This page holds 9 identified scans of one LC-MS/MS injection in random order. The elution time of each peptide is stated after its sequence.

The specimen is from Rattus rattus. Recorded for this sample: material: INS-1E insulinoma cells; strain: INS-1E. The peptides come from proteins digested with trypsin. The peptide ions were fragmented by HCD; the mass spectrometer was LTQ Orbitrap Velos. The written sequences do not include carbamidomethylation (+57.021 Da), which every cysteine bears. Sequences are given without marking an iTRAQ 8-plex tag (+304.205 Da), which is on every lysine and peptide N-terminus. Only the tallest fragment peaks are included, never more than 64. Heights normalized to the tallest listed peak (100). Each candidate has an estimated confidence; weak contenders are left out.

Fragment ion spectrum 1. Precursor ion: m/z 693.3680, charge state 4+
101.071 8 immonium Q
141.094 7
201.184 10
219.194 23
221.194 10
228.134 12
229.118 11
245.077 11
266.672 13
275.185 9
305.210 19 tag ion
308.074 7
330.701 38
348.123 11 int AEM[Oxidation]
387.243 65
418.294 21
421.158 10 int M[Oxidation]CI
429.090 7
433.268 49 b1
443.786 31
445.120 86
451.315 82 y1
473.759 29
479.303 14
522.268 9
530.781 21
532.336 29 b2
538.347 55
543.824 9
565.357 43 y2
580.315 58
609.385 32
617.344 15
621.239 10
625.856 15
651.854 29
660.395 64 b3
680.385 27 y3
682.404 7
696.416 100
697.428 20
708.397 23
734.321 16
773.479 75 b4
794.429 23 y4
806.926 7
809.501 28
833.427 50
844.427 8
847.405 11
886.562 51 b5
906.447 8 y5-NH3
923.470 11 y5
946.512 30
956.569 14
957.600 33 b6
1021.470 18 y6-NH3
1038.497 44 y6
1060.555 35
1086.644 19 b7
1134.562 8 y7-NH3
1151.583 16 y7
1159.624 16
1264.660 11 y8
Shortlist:
1. QVQLLAEM[Oxidation]CILIDENDNK | 99%
Elution time: 55.2 minutes

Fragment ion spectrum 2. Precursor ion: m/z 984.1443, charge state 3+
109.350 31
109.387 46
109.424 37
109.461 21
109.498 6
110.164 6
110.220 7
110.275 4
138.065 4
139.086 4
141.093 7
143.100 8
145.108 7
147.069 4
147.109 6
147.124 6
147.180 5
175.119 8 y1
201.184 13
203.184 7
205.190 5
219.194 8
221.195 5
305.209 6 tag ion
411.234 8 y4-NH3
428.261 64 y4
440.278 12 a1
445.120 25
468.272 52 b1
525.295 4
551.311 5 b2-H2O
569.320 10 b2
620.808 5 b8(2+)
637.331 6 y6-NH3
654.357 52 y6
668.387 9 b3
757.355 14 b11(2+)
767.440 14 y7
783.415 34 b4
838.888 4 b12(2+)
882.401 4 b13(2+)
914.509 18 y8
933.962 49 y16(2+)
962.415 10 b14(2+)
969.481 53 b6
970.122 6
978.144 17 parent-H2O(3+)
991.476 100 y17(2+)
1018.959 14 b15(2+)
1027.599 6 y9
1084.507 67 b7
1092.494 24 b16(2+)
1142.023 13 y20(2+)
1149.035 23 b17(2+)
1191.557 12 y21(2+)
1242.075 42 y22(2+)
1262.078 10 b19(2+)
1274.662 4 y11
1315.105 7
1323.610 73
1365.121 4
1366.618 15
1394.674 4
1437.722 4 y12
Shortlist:
1. YTVDADDRSGEYSCIFLPEPVGR | 99%
Elution time: 53.2 minutes

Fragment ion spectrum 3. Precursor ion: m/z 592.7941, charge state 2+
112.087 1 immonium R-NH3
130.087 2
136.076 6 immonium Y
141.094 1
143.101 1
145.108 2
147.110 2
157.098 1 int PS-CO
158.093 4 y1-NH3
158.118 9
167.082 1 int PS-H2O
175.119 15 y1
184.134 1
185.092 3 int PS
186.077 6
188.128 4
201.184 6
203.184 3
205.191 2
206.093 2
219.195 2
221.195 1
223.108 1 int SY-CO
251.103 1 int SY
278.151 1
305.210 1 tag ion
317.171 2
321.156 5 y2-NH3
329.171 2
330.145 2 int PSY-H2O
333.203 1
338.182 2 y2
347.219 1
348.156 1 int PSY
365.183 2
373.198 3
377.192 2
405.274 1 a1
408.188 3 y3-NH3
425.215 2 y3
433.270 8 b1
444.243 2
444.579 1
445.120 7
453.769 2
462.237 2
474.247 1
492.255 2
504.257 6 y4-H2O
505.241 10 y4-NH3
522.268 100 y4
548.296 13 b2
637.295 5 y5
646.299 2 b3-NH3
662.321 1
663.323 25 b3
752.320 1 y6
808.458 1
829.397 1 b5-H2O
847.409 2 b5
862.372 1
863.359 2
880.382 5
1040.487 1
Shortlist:
1. QDDPSYR | 99%
Elution time: 17.6 minutes

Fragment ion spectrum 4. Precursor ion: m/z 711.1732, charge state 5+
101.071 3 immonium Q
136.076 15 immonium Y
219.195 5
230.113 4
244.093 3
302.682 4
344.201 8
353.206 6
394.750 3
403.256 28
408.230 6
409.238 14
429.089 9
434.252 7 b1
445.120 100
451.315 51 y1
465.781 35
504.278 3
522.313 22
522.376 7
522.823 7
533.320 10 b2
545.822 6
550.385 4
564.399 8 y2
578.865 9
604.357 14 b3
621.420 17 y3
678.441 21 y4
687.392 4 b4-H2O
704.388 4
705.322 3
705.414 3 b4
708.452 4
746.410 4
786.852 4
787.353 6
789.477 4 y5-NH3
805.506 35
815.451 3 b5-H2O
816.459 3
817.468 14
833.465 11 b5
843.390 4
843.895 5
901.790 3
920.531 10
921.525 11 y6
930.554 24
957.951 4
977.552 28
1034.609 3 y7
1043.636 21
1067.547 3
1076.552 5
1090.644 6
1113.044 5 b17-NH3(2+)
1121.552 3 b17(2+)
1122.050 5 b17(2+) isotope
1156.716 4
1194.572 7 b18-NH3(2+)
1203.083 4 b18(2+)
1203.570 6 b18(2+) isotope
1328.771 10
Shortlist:
1. EVATQPLTQDLLSHEDCYILDQGGLK | 99%
Another precursor seems to contribute: GDINILLIGDPSVAK (3+, m/z 711.76): b4 704.388, y4 708.452, y5 805.506, b5 817.468, y6 920.531, b6 930.554, y7 977.552, b7 1043.636, y8 1090.644, b8 1156.716, b10 1328.771
Elution time: 57.6 minutes

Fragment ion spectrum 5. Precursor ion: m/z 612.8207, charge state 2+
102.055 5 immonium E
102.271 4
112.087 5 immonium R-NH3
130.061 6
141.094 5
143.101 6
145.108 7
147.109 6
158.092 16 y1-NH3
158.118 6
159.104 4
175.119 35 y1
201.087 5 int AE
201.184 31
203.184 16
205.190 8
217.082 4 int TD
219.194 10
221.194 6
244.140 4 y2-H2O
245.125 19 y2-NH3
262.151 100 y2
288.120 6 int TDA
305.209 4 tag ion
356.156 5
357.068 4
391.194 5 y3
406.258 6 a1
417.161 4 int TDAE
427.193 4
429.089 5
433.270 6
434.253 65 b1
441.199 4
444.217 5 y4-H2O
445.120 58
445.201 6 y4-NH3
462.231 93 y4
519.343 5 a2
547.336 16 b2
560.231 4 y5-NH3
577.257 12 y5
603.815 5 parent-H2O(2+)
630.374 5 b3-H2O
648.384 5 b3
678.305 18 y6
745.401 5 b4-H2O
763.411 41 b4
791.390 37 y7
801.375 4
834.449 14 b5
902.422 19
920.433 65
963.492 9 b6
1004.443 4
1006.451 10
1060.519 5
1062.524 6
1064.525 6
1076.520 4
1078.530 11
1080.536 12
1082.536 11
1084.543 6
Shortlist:
1. ELTDAESR | 99%
Elution time: 27.0 minutes

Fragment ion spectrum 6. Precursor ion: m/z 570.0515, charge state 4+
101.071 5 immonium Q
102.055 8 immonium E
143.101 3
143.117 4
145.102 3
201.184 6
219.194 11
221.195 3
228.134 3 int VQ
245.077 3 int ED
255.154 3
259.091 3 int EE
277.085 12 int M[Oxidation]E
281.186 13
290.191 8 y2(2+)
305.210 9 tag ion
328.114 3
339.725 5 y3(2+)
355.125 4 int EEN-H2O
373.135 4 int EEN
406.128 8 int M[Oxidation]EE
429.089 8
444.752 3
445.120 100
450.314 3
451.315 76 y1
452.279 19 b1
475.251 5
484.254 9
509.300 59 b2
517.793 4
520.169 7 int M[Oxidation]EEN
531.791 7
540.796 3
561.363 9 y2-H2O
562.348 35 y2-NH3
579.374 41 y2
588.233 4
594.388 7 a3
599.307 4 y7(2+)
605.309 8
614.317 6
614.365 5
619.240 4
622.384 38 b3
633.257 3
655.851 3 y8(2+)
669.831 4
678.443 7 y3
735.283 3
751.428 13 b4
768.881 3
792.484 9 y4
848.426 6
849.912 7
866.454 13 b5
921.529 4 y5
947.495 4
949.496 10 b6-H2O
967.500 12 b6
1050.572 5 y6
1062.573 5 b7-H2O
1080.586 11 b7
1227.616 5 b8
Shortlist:
1. FGIEDTLM[Oxidation]EENVQK | 99%
Elution time: 50.5 minutes

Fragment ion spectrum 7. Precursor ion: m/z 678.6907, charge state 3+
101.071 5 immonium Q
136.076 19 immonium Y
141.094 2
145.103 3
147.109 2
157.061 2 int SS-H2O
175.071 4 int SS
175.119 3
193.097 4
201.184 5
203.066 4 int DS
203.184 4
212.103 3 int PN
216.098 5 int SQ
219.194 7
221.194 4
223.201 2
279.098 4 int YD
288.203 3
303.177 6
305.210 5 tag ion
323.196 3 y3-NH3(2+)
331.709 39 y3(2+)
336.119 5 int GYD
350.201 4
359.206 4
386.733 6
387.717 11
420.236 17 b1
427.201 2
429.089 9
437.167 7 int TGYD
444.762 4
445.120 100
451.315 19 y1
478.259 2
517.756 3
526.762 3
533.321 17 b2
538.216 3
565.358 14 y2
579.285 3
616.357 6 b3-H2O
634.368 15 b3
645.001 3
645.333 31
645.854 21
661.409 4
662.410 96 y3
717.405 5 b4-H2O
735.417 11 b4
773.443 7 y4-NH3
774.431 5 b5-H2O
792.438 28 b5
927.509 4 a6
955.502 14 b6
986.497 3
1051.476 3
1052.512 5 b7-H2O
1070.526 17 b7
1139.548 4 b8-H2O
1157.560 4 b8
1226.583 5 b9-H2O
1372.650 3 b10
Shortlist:
1. DITTGYDSSQPNK | 99%
Elution time: 34.5 minutes

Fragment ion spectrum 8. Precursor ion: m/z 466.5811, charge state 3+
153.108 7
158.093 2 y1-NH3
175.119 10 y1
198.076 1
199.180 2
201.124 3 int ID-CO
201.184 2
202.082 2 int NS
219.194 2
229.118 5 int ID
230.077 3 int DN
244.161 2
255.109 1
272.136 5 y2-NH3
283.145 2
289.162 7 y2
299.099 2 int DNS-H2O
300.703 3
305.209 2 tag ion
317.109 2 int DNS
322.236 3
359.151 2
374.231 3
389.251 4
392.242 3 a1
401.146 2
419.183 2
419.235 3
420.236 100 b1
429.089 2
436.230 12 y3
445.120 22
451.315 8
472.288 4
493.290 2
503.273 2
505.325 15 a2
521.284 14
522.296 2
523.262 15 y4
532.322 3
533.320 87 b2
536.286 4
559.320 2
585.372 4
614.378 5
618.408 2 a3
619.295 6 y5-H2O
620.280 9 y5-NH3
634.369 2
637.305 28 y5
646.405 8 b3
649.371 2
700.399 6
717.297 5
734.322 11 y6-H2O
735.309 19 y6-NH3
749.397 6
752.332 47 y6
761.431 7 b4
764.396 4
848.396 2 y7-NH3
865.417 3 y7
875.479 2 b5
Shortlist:
1. DLIDNSFNR | 99%
Elution time: 43.6 minutes

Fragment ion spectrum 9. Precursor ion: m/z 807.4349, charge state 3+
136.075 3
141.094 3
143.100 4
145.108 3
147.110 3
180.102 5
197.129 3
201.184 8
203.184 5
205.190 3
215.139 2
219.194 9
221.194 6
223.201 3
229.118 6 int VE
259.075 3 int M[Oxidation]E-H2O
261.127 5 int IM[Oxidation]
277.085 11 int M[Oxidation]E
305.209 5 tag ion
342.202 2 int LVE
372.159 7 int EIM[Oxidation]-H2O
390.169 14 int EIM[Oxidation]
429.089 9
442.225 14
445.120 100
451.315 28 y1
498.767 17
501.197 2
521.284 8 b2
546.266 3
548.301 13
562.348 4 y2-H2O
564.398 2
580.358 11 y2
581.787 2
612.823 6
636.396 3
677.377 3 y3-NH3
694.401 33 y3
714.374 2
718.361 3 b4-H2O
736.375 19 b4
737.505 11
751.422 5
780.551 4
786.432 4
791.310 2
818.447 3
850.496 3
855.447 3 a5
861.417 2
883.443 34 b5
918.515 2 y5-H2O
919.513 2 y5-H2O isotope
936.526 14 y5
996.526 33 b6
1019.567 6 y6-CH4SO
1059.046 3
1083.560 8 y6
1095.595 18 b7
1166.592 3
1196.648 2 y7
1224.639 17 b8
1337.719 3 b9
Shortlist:
1. TDSQFLVEIM[Oxidation]EINEK | 99%
Elution time: 56.5 minutes